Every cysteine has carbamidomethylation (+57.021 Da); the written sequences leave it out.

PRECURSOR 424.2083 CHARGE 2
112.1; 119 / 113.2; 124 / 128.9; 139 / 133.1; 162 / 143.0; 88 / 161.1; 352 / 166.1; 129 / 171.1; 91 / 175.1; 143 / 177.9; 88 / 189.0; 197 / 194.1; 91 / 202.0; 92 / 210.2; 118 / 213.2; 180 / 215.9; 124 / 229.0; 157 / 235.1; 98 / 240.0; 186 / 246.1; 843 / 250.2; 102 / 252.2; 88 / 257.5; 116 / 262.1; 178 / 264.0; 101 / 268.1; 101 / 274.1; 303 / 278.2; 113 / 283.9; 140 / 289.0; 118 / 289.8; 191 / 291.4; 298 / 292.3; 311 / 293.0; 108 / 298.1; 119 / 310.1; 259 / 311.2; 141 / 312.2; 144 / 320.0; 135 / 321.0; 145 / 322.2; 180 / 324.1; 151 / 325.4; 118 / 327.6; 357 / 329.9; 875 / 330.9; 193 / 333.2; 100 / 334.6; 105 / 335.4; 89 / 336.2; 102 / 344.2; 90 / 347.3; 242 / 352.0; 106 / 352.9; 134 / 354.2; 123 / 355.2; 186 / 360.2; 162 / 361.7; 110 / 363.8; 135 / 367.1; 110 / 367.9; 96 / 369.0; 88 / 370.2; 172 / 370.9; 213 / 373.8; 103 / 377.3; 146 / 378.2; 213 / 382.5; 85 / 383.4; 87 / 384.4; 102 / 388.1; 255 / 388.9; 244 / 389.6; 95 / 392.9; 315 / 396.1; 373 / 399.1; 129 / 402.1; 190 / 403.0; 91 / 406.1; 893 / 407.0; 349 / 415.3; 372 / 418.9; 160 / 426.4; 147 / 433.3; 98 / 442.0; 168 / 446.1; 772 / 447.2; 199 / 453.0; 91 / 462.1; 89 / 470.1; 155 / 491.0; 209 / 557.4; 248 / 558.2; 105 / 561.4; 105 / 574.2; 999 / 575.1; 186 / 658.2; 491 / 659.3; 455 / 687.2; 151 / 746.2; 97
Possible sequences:
  CLQSPSR: high
Mods: only the fixed ones
Formula: C33H58N12O12S
Precursor error: +0.3 ppm
Bond coverage: 4 of 6
Assigned peaks: y1 at 175.1; a2 at 246.1; y2 at 262.1; b2 at 274.1; b3 at 402.1; prec-H2O^2+ at 415.3; y4 at 446.1; y4 M+1 at 447.2; y5 at 574.2; y5 M+1 at 575.1

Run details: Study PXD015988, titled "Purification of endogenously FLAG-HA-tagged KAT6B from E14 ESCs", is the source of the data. Source species: Mus musculus. Experimental condition: strain: E14 embryonic stem cells; material: nuclear extract; genotype: endogenous N-terminal FLAG-HA-tagged Kat6b; treatment: FLAG affinity purification, bait KAT6B; extract: anti-FLAG pull-down eluate, in-gel trypsin digest. Digestion protease: trypsin. The spectra come from Orbitrap Fusion Lumos, and fragmentation was by HCD. Low-resolution MS/MS; allow 0.5 m/z on fragment masses.